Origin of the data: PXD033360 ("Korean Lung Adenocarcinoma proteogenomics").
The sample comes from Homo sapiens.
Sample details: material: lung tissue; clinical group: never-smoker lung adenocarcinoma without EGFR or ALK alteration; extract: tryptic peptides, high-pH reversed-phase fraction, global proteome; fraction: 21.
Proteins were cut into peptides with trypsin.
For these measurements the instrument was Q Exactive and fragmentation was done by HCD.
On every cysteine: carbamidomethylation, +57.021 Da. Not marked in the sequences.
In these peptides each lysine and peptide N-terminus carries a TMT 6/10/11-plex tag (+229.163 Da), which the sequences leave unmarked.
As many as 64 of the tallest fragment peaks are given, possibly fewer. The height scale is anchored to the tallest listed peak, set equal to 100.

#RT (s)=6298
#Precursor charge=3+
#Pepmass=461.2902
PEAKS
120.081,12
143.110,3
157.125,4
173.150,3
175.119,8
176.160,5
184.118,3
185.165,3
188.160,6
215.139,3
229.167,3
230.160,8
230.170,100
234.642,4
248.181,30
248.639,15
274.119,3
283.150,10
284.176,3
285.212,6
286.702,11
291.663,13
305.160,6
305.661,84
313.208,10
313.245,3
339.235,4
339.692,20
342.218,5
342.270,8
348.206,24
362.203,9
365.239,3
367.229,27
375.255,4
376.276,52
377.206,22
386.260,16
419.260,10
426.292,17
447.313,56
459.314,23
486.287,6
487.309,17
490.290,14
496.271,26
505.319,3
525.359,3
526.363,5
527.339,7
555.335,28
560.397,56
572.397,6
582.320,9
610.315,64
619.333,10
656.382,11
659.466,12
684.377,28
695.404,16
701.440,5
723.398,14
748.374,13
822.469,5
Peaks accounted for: b1++ at 184.118 | whole tag at 230.170 | b2++ at 248.639 | b3++ at 305.661 | a1 at 339.235 | b4++ at 362.203 | b1 at 367.229 | y1 at 376.276 | y2 at 447.313 | b2 at 496.271 | y3 at 560.397 | a3 at 582.320 | b3 at 610.315 | y4 at 659.466 | a4 at 695.404 | b4 at 723.398 | b5 at 822.469
Candidate: HENIVIAK, 0.99
Calculated monoisotopic mass: 1380.8495 Da
Taxon: Homo sapiens
Precursor neutral mass: 1380.849 Da